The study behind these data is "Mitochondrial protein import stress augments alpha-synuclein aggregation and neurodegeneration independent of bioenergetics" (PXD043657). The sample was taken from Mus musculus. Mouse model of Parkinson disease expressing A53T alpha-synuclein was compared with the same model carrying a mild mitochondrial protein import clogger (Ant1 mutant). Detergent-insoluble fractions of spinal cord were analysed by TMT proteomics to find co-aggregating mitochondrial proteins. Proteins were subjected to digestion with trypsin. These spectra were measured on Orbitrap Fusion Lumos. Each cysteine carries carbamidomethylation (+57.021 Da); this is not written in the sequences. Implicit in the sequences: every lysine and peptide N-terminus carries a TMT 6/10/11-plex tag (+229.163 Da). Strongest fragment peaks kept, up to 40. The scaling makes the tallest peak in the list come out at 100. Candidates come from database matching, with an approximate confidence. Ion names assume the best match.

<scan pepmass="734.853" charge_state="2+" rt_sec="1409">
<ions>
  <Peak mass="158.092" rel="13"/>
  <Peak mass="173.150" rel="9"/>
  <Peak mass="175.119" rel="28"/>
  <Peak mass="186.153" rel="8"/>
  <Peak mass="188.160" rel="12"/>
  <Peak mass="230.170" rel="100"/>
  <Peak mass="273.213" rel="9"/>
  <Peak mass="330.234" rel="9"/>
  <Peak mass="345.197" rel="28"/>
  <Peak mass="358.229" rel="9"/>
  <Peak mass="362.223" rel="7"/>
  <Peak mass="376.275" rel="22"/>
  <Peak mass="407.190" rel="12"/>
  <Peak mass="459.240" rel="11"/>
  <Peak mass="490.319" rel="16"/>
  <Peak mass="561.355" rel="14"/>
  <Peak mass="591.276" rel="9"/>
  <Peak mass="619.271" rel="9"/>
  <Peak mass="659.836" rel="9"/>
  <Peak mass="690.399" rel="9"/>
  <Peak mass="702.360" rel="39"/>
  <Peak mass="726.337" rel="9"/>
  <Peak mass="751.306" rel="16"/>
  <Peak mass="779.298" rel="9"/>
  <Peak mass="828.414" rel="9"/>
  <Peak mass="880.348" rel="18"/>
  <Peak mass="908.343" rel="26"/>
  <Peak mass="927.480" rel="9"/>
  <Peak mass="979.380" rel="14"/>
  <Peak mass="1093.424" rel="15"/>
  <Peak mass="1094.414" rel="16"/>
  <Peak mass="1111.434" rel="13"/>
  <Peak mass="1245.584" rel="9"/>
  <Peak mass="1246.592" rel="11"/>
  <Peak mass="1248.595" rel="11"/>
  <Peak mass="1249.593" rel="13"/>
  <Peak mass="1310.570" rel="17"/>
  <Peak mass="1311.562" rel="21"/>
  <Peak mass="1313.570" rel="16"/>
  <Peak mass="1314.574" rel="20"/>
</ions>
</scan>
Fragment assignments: 230.170 -> intact tag | 345.197 -> b1 | 376.275 -> y1 | 459.240 -> b2 | 490.319 -> y2 | 561.355 -> y3 | 591.276 -> a3 | 619.271 -> b3 | 690.399 -> y4 | 726.337 -> p-NH3 2+ | 751.306 -> a4 | 779.298 -> b4 | 880.348 -> a5 | 908.343 -> b5 | 979.380 -> b6 | 1093.424 -> b7
Top hit: DNCCEANK
P(correct): 99%
Modified residues: only the fixed ones; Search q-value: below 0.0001; Protein match: Isoform Short of Neural cell adhesion molecule 2 (Ncam2, O35136-2); Position in protein: 693-700; Species: Mus musculus